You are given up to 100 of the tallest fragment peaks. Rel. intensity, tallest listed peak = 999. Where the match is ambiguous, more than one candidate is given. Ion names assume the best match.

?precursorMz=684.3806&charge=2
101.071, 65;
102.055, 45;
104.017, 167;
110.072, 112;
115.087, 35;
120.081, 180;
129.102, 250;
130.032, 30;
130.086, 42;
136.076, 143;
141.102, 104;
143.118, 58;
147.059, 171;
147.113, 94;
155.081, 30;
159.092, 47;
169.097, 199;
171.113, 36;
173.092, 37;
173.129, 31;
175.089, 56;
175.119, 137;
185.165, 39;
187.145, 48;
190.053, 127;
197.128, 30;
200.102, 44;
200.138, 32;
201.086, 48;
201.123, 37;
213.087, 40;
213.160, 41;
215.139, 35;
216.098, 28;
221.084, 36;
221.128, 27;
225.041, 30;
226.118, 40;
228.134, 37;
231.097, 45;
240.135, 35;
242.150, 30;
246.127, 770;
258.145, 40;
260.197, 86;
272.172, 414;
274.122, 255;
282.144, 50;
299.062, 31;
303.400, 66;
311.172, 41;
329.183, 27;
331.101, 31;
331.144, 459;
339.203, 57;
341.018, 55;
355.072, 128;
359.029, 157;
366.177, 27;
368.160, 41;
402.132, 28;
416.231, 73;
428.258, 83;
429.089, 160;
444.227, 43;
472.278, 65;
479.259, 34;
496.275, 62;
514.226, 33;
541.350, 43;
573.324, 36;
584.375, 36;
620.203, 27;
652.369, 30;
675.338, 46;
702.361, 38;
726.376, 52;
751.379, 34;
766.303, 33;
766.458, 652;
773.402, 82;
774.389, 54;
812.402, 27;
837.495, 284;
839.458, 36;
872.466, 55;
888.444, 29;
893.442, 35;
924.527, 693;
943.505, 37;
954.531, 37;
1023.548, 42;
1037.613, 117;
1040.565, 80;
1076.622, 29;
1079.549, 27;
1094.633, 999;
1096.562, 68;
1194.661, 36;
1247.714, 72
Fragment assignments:
175.119 → y1
272.172 → y2
428.258 → y4
541.350 → y5
766.458 → y7
837.495 → y8
924.527 → y9
1037.613 → y10
1094.633 → y11
274.122 → b2
331.144 → b3
444.227 → b4
1076.622 → y11-18
1079.549 → b11-17
147.059 → a1
246.127 → a2
416.231 → a4
141.102 → int AP-28
143.118 → int GL-28
169.097 → int AP
171.113 → int GL
173.129 → int LS-28
197.128 → int VP
201.123 → int LS
226.118 → int PQ
240.135 → int GLS-18
242.150 → int QL
258.145 → int GLS
329.183 → int GLSA
339.203 → int PQL
101.071 → immonium Q
Top candidate: C[Propionamide]VGLSAPQLGVPR [70%]

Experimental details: Sample origin: Homo sapiens. The study examines how H3.3K27M oncohistones drive CREB5/ID1 expression to sustain stem-like states in diffuse intrinsic pontine glioma (DIPG) cells, and how CREB5 works with the chromatin remodeler BRG1. This dataset is an anti-Flag immunoprecipitation mass spectrometry experiment in DIPG cells, comparing a Flag-tagged bait with an empty vector control. The proteins had been digested by trypsin. Fragmentation: HCD; instrument: Q Exactive HF.